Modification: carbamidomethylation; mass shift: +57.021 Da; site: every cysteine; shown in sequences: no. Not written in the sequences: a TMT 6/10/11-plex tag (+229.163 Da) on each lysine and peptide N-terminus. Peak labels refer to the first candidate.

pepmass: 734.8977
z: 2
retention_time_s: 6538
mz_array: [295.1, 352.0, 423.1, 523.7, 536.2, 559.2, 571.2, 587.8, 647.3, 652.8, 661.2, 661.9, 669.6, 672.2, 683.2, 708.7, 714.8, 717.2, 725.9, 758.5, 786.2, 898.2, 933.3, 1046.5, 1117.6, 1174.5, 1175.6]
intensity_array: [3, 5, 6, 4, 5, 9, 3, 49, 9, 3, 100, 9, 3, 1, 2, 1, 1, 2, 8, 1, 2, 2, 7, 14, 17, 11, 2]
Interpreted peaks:
295.1 y2 +FE
352.0 y3 +G
423.1 y4 +A
536.2 y5 +L
683.2 y6 +F
898.2 y8 +TN
571.2 b3 +EIV
933.3 b6 +TNF
1046.5 b7 +L
1117.6 b8 +A
1174.5 b9 +G
725.9 parent-H2O^2+
1175.6 b9 isotope
Leading candidate: EIVTNFLAGFE (99%)
Molecular formula: C66[13C]4H106N13[15N]O20
Precursor error: -0.3 ppm
Intensity explained: 31%
Bonds covered: 6 of 10
Protein match: ATP synthase F(1) complex subunit alpha, mitochondrial (Atp5f1a, Q03265)
Organism: Mus musculus

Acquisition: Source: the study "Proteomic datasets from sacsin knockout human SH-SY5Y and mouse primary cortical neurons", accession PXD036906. Organism: Mus musculus. The protein sample was treated with trypsin for digestion. The data were collected using CID fragmentation. Fragment masses are of low resolution, good to about 0.5 m/z.